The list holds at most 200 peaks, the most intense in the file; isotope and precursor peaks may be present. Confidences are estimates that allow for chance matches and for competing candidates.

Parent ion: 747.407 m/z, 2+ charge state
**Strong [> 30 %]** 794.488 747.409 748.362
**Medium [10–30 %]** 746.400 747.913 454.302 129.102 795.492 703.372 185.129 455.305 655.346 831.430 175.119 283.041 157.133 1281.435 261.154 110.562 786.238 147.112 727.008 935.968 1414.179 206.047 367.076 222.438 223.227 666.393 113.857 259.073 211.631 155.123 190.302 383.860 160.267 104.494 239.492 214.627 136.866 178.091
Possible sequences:
* ALGESNQPSRPPLK | fairly high, 90%
Chemical formula: C64H108N20O21; Calculated mass: 1492.7998 Da; Share of listed intensity explained: 45%; Bond coverage: 4 of 13
Peaks accounted for: 794.488: y7, 747.409: precursor++, 747.913: precursor++ M+1, 454.302: y4, 129.102: y1-H2O, 795.492: y7 M+1, 703.372: y13-NH3++, 185.129: b2, 655.346: y12++, 157.133: a2, 147.112: y1

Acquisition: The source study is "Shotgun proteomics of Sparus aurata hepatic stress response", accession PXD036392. Sample source (organism): Sparus aurata. enzyme=trypsin. MS used: Q Exactive.